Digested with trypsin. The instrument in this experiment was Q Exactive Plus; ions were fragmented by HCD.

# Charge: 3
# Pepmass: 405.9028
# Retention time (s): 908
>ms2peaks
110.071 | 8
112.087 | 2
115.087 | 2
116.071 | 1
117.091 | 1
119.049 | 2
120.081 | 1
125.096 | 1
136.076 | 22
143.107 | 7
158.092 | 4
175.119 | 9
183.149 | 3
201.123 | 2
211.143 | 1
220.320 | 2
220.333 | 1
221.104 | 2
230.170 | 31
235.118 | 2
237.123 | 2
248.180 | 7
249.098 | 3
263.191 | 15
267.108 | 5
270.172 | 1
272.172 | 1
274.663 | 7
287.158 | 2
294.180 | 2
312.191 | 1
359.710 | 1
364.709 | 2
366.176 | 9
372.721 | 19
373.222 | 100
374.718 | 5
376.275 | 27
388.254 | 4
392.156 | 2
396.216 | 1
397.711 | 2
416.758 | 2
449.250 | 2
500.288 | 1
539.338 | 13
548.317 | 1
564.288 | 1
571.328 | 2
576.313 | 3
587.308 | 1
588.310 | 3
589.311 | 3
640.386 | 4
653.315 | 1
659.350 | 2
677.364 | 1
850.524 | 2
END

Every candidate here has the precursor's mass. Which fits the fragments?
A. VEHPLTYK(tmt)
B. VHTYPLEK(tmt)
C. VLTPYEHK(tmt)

Choice A, VEHPLTYK(tmt). b and y ions matched in the spectrum: 8 for A, 1 for B and 1 for C.

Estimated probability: 95%
Fragment annotation: cleaved tag = 230.170; y1 = 376.275; immonium Y = 136.076; y2 = 539.338; b3 = 366.176; immonium H = 110.071; y3 = 640.386; b5 = 576.313; int. HPLT = 449.250; a2 = 201.123; y5 = 850.524; b6-H2O = 659.350; int. PLT-H2O = 294.180; y5-H2O++ = 416.758; b6 = 677.364; a5 = 548.317; y2++ = 270.172; int. PLT = 312.191